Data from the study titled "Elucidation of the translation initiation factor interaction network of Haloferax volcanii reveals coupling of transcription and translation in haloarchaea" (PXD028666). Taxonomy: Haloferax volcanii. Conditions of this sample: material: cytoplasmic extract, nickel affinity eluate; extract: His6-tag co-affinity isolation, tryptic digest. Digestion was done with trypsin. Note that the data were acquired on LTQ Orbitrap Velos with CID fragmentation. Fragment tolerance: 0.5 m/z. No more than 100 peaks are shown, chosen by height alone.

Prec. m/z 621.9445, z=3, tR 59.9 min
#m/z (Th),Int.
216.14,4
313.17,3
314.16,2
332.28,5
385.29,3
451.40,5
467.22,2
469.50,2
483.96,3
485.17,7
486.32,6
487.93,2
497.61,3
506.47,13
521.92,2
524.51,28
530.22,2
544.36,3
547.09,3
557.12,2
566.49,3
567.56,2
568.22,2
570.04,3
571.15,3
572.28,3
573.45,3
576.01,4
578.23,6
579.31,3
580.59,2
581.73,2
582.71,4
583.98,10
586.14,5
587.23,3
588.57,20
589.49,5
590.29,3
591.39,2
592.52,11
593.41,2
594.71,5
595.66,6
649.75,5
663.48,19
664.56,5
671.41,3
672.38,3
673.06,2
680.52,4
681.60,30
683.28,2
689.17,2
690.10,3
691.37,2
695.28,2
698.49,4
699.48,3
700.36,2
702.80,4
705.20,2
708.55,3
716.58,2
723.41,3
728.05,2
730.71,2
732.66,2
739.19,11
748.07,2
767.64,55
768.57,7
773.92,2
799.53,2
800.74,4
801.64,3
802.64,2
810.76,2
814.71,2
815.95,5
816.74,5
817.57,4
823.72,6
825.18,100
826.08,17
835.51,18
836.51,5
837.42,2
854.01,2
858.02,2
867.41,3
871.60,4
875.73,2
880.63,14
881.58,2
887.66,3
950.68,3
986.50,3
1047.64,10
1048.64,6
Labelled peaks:
| m/z | ion |
|---|---|
| 451.40 | y3 +YLR |
| 566.49 | y4 +D |
| 663.48 | y5 +P |
| 835.51 | y7 +GD |
| 1047.64 | y9 +PN[+0.9840] |
| 524.51 | y9^2+ |
| 588.57 | y10^2+ +K |
| 681.60 | y11^2+ +W |
| 739.19 | y12^2+ +D |
| 767.64 | y13^2+ +G |
| 825.18 | y14^2+ +D |
| 216.14 | b2 +NT |
| 592.52 | b11-18^2+ |
| 664.56 | y5 isotope |
| 836.51 | y7 isotope |
| 1048.64 | y9 isotope |
Assignment: NTDGDWKPN[+0.9840]GDPDYLR 0.95
Molecular formula: C80H114N22O30
Theoretical neutral mass: 1862.8071 Da
Error: +2.4 ppm
Intensity explained: 53%
Bond coverage: 10 of 15
Measured neutral mass: 1862.812 Da
Order taken from the database: N1-T2, P8-N9, G10-D11, Y14-R16